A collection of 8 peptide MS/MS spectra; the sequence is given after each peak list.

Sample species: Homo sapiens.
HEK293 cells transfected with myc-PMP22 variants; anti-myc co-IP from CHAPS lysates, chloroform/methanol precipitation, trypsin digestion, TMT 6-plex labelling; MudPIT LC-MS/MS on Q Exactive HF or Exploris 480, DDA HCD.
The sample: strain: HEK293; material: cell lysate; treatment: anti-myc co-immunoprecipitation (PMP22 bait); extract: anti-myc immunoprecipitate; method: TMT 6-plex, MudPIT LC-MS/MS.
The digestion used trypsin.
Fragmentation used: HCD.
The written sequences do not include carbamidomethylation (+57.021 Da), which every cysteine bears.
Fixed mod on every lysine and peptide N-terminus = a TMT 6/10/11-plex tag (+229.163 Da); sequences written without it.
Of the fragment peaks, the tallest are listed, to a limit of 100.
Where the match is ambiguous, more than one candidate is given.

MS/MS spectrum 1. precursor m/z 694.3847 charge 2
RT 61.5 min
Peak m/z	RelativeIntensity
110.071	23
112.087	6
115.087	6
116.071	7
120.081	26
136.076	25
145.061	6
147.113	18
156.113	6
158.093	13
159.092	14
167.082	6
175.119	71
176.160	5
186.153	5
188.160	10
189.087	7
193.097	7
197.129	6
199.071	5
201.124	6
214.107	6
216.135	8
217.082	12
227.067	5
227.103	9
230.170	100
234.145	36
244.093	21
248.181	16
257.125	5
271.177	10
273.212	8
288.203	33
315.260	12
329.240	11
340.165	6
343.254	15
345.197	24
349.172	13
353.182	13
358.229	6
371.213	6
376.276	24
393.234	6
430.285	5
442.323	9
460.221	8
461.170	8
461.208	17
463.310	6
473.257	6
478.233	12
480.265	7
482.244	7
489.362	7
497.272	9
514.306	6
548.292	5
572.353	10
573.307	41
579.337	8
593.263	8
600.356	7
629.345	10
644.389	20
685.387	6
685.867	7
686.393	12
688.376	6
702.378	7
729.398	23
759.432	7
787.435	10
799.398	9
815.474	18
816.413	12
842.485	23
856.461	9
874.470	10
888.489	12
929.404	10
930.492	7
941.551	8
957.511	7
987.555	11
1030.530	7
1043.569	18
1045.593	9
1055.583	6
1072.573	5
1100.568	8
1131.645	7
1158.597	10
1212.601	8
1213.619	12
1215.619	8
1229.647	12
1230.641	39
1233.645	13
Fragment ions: y1 at 175.119 | y2 at 288.203 | y4 at 514.306 | y6 at 702.378 | y7 at 815.474 | y8 at 930.492 | y9 at 1043.569 | b1 at 345.197 | b3 at 573.307 | b4 at 686.393 | b5 at 787.435 | b6 at 874.470 | b8 at 1100.568 | y1-17 at 158.093 | y2-17 at 271.177 | y4-17 at 497.272 | b6-18 at 856.461 | a2 at 430.285 | a8 at 1072.573 | parent-18^2+ at 685.387 | parent-17^2+ at 685.867 | imm(R-17) at 112.087 | intact tag at 230.170
Top candidate: DLDITSPELR
Posterior probability: 0.99
Competing matches: none in contention

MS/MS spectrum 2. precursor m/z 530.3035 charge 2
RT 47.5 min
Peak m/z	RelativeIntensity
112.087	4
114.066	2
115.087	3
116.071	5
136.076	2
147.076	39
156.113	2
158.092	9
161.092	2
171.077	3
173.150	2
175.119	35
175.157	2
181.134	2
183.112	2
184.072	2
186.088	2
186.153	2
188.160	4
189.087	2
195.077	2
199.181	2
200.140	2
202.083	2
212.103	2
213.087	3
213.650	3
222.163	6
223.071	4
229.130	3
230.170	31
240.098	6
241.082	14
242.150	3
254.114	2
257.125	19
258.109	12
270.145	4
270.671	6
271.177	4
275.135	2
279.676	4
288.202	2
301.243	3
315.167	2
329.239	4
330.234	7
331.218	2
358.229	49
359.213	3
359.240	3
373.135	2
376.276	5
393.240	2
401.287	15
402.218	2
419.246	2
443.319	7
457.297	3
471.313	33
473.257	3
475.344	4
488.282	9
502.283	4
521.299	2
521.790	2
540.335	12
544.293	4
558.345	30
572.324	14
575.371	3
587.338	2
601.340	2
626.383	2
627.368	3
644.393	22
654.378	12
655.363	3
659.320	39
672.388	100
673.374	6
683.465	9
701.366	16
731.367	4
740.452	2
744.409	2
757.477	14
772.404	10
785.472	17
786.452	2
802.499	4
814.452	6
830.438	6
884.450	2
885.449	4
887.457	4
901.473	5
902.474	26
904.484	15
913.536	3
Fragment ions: y1 at 175.119 | y3 at 359.240 | y4 at 488.282 | y6 at 731.367 | b1 at 329.239 | b2 at 457.297 | b3 at 572.324 | b4 at 701.366 | b5 at 814.452 | y1-17 at 158.092 | y2-17 at 229.130 | a1 at 301.243 | a4 at 673.374 | a5 at 786.452 | parent-18^2+ at 521.299 | parent-17^2+ at 521.790 | imm(R-17) at 112.087 | intact tag at 230.170
Top candidate: VQDELAR
Posterior probability: 0.90
Competing matches: none in contention

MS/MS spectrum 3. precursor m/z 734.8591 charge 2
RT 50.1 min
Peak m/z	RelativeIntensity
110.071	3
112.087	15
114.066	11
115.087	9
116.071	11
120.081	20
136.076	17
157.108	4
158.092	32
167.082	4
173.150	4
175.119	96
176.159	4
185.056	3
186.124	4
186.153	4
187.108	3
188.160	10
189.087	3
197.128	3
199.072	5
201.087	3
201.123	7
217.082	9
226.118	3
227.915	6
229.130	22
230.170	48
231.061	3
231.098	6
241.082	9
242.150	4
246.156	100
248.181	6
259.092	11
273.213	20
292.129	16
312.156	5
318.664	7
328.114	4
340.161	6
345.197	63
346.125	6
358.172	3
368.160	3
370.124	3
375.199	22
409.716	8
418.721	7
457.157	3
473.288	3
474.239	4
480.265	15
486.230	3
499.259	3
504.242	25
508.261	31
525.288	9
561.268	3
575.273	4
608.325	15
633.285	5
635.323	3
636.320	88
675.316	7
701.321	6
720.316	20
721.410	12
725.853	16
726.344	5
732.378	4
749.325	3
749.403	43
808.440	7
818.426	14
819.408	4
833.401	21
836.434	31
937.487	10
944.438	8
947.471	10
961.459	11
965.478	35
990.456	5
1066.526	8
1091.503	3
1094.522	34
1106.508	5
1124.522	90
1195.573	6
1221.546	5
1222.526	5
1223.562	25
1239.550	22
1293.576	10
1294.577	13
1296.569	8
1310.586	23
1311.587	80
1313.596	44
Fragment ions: y1 at 175.119 | y2 at 246.156 | y3 at 375.199 | y4 at 504.242 | y5 at 633.285 | y6 at 720.316 | y7 at 833.401 | y8 at 961.459 | y9 at 1124.522 | b1 at 345.197 | b2 at 508.261 | b3 at 636.320 | b4 at 749.403 | b5 at 836.434 | b6 at 965.478 | b7 at 1094.522 | b8 at 1223.562 | y1-18 at 157.108 | y1-17 at 158.092 | y2-17 at 229.130 | y3-17 at 358.172 | y4-18 at 486.230 | y8-17 at 944.438 | y9-18 at 1106.508 | b4-17 at 732.378 | b5-18 at 818.426 | b5-17 at 819.408 | b6-18 at 947.471 | a2 at 480.265 | a3 at 608.325 | a4 at 721.410 | a5 at 808.440 | a6 at 937.487 | a7 at 1066.526 | a8 at 1195.573 | parent-18^2+ at 725.853 | parent-17^2+ at 726.344 | int(SE-28) at 189.087 | int(SE-18) at 199.072 | int(EA) at 201.087 | int(LS) at 201.123 | int(SE) at 217.082 | int(EE-28) at 231.098 | int(EE-18) at 241.082 | int(QL) at 242.150 | int(EE) at 259.092 | int(YQ) at 292.129 | int(SEE-18) at 328.114 | int(SEE) at 346.125 | imm(R-17) at 112.087 | imm(Y) at 136.076 | intact tag at 230.170
Top candidate: DYQLSEEEAR
Posterior probability: 0.99
Competing matches: none in contention

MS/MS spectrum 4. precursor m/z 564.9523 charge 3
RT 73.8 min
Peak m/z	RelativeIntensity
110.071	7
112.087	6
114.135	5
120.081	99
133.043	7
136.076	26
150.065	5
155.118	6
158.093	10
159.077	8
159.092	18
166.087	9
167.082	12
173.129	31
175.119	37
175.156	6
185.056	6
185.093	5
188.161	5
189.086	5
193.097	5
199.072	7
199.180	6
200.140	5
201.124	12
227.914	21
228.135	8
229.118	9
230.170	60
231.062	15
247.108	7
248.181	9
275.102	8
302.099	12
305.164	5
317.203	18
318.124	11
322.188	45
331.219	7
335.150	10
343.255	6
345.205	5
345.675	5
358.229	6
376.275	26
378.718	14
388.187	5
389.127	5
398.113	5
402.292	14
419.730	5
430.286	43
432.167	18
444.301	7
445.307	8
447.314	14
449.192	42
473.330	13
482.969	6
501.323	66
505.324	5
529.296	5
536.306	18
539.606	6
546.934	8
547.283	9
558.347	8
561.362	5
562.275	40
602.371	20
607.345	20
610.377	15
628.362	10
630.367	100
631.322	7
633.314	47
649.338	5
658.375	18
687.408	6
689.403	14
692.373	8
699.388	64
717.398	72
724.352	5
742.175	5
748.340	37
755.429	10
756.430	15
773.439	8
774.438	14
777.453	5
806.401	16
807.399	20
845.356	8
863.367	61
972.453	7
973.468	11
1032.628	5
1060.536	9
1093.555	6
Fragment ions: y1 at 175.119 | y2 at 335.150 | y3 at 449.192 | y4 at 562.275 | y5 at 633.314 | y6 at 748.340 | y7 at 863.367 | b1 at 317.203 | b2 at 430.286 | b3 at 501.323 | b4 at 630.367 | b5 at 717.398 | b8 at 1060.536 | y1-17 at 158.093 | y2-17 at 318.124 | y3-17 at 432.167 | y7-18 at 845.356 | b5-18 at 699.388 | a2 at 402.292 | a3 at 473.330 | a4 at 602.371 | a5 at 689.403 | int(SI-28) at 173.129 | int(LN-28) at 200.140 | int(SI) at 201.124 | int(LN) at 228.135 | int(ID) at 229.118 | int(DD) at 231.062 | int(DDA) at 302.099 | imm(R-17) at 112.087 | imm(C(cam)) at 133.043 | intact tag at 230.170
Top candidate: SLAESIDDALNCR
Posterior probability: 0.99
Competing matches: none in contention

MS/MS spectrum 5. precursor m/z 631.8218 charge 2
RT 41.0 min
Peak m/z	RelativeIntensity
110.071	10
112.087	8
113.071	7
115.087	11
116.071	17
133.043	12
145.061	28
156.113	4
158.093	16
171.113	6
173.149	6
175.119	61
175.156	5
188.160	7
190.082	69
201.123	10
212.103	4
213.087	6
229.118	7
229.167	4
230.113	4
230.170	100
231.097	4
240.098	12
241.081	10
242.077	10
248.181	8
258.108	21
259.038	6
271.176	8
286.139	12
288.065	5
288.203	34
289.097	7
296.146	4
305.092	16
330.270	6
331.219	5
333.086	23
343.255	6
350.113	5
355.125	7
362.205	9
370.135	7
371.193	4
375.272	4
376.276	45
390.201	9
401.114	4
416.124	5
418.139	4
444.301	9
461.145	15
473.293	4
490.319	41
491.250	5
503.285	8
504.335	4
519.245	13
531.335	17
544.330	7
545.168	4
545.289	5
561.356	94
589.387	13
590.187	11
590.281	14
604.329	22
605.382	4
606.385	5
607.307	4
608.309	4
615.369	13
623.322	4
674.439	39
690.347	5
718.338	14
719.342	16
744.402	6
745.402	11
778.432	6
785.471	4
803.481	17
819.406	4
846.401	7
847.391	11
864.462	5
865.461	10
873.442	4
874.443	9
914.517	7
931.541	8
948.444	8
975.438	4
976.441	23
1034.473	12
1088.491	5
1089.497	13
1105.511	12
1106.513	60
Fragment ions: y1 at 175.119 | y2 at 288.203 | y6 at 744.402 | y7 at 873.442 | b1 at 390.201 | b2 at 519.245 | b3 at 590.281 | b4 at 718.338 | b5 at 846.401 | b6 at 975.438 | y1-17 at 158.093 | y2-17 at 271.176 | a1 at 362.205 | a2 at 491.250 | a4 at 690.347 | imm(R-17) at 112.087 | imm(C(cam)) at 133.043 | intact tag at 230.170
Top candidate: CEAQQELR
Posterior probability: 0.99
Competing matches: none in contention

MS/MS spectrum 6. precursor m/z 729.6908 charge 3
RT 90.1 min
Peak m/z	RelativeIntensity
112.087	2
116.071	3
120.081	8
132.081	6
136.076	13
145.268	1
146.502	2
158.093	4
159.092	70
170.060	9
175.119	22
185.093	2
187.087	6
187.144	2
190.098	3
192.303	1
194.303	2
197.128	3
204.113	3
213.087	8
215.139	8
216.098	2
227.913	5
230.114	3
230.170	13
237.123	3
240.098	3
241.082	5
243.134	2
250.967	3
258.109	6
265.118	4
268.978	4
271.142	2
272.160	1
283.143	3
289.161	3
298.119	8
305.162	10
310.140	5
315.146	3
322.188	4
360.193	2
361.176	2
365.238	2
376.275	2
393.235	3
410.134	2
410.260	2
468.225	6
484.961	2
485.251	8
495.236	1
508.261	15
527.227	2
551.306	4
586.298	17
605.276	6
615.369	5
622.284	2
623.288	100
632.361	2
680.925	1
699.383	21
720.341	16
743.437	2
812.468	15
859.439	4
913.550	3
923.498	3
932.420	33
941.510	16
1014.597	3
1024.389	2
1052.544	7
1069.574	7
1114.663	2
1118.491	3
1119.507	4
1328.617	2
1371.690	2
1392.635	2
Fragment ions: y1 at 175.119 | y2 at 322.188 | y3 at 485.251 | y4 at 586.298 | y5 at 699.383 | y6 at 812.468 | y7 at 941.510 | y8 at 1069.574 | b1 at 393.235 | b2 at 508.261 | b3 at 623.288 | b4 at 720.341 | b6 at 932.420 | b7 at 1118.491 | y1-17 at 158.093 | y2-17 at 305.162 | y3-17 at 468.225 | y7-18 at 923.498 | y8-17 at 1052.544 | b3-18 at 605.276 | a1 at 365.238 | int(DP-28) at 185.093 | int(LT-28) at 187.144 | int(LT-18) at 197.128 | int(DP) at 213.087 | int(LT) at 215.139 | int(QE-28) at 230.114 | int(TY-28) at 237.123 | int(QE-18) at 240.098 | int(EI) at 243.134 | int(QE) at 258.109 | int(TY) at 265.118 | int(DPP) at 310.140 | int(WQ) at 315.146 | int(PDWQ) at 527.227 | imm(R-17) at 112.087 | imm(F) at 120.081 | imm(Y) at 136.076 | imm(W) at 159.092 | intact tag at 230.170
Top candidate: YDDPPDWQEILTYFR
Posterior probability: 0.99
Competing matches: none in contention

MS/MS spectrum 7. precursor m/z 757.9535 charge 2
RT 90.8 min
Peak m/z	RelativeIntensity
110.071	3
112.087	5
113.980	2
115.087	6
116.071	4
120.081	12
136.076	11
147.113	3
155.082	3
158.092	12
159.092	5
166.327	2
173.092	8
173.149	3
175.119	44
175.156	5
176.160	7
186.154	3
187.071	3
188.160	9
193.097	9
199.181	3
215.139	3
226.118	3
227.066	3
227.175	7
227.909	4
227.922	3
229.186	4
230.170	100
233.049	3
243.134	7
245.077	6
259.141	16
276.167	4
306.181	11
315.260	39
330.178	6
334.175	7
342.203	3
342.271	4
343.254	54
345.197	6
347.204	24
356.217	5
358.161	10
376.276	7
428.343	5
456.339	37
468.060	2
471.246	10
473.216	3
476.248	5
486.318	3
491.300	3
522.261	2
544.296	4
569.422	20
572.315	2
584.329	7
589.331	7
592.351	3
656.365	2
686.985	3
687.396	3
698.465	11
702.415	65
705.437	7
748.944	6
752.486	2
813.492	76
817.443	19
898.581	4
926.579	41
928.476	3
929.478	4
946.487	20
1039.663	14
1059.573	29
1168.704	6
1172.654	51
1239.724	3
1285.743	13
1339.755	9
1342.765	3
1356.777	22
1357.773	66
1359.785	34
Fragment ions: y1 at 175.119 | y2 at 276.167 | y3 at 347.204 | y4 at 476.248 | y5 at 589.331 | y6 at 702.415 | y7 at 817.443 | y8 at 946.487 | y9 at 1059.573 | y10 at 1172.654 | b1 at 343.254 | b2 at 456.339 | b3 at 569.422 | b4 at 698.465 | b5 at 813.492 | b6 at 926.579 | b7 at 1039.663 | b8 at 1168.704 | y1-17 at 158.092 | y2-17 at 259.141 | y3-17 at 330.178 | y8-18 at 928.476 | a1 at 315.260 | a2 at 428.343 | a6 at 898.581 | parent-18^2+ at 748.944 | int(AT-18) at 155.082 | int(AT) at 173.092 | int(II-28) at 199.181 | int(IE-28) at 215.139 | int(ED-18) at 227.066 | int(II) at 227.175 | int(IE) at 243.134 | int(ED) at 245.077 | int(DLL) at 342.203 | int(IIE) at 356.217 | int(IED) at 358.161 | int(IIED) at 471.246 | imm(R-17) at 112.087 | intact tag at 230.170
Top candidate: IIIEDLLEATR
Posterior probability: 0.99
Competing matches: none in contention

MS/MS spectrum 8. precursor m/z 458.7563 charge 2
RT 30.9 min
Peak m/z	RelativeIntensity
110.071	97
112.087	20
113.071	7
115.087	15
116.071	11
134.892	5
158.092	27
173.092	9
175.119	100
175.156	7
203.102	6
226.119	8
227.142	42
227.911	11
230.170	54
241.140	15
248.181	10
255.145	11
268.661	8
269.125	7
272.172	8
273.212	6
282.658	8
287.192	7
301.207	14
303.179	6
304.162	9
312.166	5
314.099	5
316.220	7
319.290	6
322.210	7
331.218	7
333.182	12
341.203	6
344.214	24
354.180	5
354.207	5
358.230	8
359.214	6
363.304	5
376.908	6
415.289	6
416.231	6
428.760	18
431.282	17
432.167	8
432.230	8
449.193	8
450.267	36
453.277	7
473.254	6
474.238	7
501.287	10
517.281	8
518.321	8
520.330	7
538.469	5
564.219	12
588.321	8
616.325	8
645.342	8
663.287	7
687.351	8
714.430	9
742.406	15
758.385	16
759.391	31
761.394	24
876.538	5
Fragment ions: y1 at 175.119 | y2 at 272.172 | b1 at 359.214 | b2 at 416.231 | b4 at 588.321 | b5 at 645.342 | y1-17 at 158.092 | y2-17 at 255.145 | y3-17 at 312.166 | a1 at 331.218 | imm(R-17) at 112.087 | intact tag at 230.170
Top candidate: EGATGPR
Posterior probability: 0.95
Competing matches: none in contention